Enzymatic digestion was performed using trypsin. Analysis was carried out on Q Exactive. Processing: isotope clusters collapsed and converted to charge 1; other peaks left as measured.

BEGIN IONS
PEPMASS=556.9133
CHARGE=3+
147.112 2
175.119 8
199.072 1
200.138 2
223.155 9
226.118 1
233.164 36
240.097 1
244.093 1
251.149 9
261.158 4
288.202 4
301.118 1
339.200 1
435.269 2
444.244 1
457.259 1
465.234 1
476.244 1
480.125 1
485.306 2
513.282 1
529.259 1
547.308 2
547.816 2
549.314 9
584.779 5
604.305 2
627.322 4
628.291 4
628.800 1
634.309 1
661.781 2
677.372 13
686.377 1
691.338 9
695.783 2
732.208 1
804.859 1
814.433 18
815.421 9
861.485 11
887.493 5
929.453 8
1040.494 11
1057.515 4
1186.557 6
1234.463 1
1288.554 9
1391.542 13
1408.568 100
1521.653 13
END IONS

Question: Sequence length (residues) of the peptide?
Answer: Its length is 12 residues.

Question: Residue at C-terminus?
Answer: It is arginine (R).

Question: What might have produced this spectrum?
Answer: FIC[+119.0041]EQDHQNFLR (fairly confident, 90%)

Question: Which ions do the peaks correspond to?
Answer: 175.119 is y1; 288.202 is y2; 435.269 is y3; 549.314 is y4; 677.372 is y5; 814.433 is y6; 929.453 is y7; 465.234 is y7^2+; 1057.515 is y8; 529.259 is y8^2+; 1186.557 is y9; 1408.568 is y10; 1521.653 is y11; 261.158 is b2; 1234.463 is b9; 1040.494 is y8-NH3; 584.779 is y9-H2O^2+; 1391.542 is y10-NH3; 695.783 is y10-H2O^2+; 233.164 is a2; 244.093 is int QD

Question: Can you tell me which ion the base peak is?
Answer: For m/z 1408.568, the assignment is y10: the last 10 residues (CEQDHQNFLR), charge 1+.

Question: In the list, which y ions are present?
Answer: y1, y2, y3, y4, y5, y6, y7, y8, y9, y10 and y11.

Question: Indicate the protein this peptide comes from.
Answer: Heat shock protein 105 kDa (HSPH1, Q92598), residues 656 to 667.